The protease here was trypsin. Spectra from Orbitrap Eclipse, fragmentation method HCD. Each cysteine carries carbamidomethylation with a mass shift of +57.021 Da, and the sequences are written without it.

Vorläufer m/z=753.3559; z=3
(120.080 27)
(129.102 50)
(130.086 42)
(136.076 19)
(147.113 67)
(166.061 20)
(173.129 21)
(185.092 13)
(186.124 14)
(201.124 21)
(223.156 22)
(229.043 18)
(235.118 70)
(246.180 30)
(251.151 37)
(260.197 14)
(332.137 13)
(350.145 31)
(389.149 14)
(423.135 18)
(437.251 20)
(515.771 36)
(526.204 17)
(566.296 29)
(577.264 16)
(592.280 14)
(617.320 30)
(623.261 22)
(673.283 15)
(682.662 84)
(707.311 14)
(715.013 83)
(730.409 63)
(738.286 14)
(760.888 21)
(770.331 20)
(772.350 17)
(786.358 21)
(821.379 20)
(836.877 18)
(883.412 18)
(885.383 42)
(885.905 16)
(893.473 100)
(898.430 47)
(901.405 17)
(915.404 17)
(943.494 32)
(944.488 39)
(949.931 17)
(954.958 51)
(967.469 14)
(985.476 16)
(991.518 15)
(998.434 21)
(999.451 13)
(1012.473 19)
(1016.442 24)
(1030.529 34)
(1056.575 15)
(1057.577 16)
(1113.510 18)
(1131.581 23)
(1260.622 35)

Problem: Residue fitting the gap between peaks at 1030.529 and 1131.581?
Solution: The gap comes to 101.052. The residue that fits is threonine (T), residue mass 101.048.

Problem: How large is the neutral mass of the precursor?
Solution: Mass (neutral) 2257.046 Da, computed as (m/z − 1.00728) × 3.

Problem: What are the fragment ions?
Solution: 147.113 is y(1) +K; 246.180 is y(2) +V; 617.320 is y(5) +NEQ; 730.409 is y(6) +L; 893.473 is y(7) +Y; 1030.529 is y(8) +H; 515.771 is y(8)^2+; 1131.581 is y(9) +T; 566.296 is y(9)^2+; 1260.622 is y(10) +E; 760.888 is y(12)^2+ +FI; 898.430 is y(14)^2+ +CD; 954.958 is y(15)^2+ +L; 682.662 is y(16)^3+ +H; 715.013 is y(17)^3+ +P; 350.145 is b(3) +DPH; 623.261 is b(5) +LC; 738.286 is b(6) +D; 998.434 is b(8) +FI; 821.379 is b(13)^2+; 129.102 is y(1)-H2O; 130.086 is y(1)-NH3; 332.137 is b(3)-H2O; 185.092 is a(2); 223.156 is int(HL-CO); 235.118 is int(PH); 251.151 is int(HL); 389.149 is int(LCD); 423.135 is int(CDF); 526.204 is int(HLCD); 770.331 is int(PHLCDF); 120.080 is Imm-F; 136.076 is Imm-Y

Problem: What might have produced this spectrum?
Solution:
1) DPHLCDFIETHYLNEQVK (confidence 0.99)